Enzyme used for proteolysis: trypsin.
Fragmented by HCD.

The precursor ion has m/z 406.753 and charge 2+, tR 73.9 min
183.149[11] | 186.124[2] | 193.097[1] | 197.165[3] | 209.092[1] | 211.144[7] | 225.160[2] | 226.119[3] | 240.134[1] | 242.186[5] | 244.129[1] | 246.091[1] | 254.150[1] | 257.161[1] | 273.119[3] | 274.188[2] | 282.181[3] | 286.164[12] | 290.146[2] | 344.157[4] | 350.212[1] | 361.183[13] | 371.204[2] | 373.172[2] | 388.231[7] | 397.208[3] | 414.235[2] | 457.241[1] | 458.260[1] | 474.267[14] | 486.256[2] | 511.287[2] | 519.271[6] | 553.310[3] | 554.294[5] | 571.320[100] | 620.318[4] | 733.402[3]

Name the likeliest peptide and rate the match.
LKPLADR (secure, 99%)

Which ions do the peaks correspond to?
[(183.149, "internal PL-CO"), (211.144, "internal PL"), (225.160, "b_2-NH3"), (242.186, "b_2"), (273.119, "y_2-NH3"), (282.181, "internal PLA"), (286.164, "y_5++"), (290.146, "y_2"), (344.157, "y_3-NH3"), (350.212, "y_6++"), (361.183, "y_3"), (397.208, "internal PLAD"), (457.241, "y_4-NH3"), (474.267, "y_4"), (553.310, "y_5-H2O"), (554.294, "y_5-NH3"), (571.320, "y_5")]